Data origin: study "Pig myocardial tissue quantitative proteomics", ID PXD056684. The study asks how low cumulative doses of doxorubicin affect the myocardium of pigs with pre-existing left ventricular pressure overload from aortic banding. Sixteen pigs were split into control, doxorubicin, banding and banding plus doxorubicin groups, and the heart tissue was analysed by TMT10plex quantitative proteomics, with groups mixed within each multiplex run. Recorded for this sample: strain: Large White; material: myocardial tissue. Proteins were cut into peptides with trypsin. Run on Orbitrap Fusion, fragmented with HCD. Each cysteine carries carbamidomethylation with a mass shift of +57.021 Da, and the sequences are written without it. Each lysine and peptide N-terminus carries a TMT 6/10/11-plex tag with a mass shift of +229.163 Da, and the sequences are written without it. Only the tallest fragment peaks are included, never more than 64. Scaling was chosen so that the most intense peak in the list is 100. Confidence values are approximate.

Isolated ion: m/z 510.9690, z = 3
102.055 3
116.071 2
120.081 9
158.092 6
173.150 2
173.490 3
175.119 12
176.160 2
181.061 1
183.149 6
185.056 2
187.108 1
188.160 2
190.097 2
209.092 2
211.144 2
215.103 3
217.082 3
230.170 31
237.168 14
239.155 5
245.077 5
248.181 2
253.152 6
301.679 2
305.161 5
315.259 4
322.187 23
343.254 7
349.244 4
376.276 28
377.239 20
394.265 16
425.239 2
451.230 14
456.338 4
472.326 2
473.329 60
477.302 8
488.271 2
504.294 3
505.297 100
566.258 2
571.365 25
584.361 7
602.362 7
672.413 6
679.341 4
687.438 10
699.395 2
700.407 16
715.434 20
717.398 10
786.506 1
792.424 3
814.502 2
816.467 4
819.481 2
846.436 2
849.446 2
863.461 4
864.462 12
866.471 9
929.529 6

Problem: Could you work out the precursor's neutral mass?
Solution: Subtract 1.00728 from the m/z and multiply the result by 3: 1529.885 Da.

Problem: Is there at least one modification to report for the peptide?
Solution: No, none to report.

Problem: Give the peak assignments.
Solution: 102.055 (Imm-E), 120.081 (Imm-F), 183.149 (internal PL-CO), 187.108 (internal VD-CO), 211.144 (internal PL), 215.103 (internal VD), 217.082 (internal DE-CO), 230.170 (cleaved tag), 237.168 (y2 2+), 245.077 (internal DE), 349.244 (a1), 376.276 (y1), 377.239 (b1), 425.239 (internal PLVD), 473.329 (y2), 477.302 (a2), 488.271 (b2-NH3), 505.297 (b2), 584.361 (y3-H2O), 687.438 (a4), 715.434 (b4), 717.398 (y4), 786.506 (a5), 814.502 (b5), 816.467 (y5), 929.529 (b6)

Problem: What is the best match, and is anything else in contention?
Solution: FQPLVDEPK
P(correct): 0.99

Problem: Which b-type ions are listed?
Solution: b1, b2, b4, b5 and b6.

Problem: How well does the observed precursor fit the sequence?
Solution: A theoretical m/z of 510.9693 puts the error at -0.5 ppm.

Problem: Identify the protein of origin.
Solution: Albumin (ALB, P08835), residues 400 to 408; it is shared, with other genes numbering 25.